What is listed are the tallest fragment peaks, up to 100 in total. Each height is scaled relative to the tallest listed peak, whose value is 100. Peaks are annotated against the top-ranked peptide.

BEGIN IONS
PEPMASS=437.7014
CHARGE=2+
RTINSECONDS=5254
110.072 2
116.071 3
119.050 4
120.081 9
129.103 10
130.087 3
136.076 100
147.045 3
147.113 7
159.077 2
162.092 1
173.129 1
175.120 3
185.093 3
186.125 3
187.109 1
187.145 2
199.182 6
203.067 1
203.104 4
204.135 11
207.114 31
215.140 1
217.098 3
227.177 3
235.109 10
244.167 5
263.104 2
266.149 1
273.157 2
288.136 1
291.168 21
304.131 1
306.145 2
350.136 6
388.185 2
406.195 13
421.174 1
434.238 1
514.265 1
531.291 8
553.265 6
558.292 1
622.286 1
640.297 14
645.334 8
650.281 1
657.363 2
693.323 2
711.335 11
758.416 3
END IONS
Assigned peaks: [(147.113, "y1+ +K"), (204.135, "y2+ +G"), (291.168, "y3+ +S"), (406.195, "y4+ +D"), (553.265, "y5+ +F"), (640.297, "y6+ +S"), (711.335, "y7+ +A"), (235.109, "b2+ +YA"), (129.103, "y1-H2O+"), (130.087, "y1-NH3+"), (186.125, "y2-H2O+"), (187.109, "y2-NH3+"), (273.157, "y3-H2O+"), (388.185, "y4-H2O+"), (622.286, "y6-H2O+"), (693.323, "y7-H2O+"), (217.098, "b2-H2O+"), (304.131, "b3-H2O+"), (207.114, "a2+"), (159.077, "int. AS"), (203.067, "int. DS"), (263.104, "int. FD"), (288.136, "int. ASF-H2O"), (306.145, "int. ASF"), (350.136, "int. SFD"), (421.174, "int. ASFD"), (120.081, "F immonium"), (136.076, "Y immonium")]
Hits:
* YASFDSGK 0.99
PTMs: none
Molecular formula: C39H55N9O14
Calculated monoisotopic mass: 873.3868 Da
Precursor mass error: +1.6 ppm
Share of listed intensity explained: 80%
Cleavages seen: 7 of 7
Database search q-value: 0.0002
Observed mass: 873.388 Da

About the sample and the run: Recorded for this sample: organism: human gut metagenome; material: feces; clinical group: healthy. Digestion was done with trypsin. Instrument: orbitrap; fragmentation: HCD.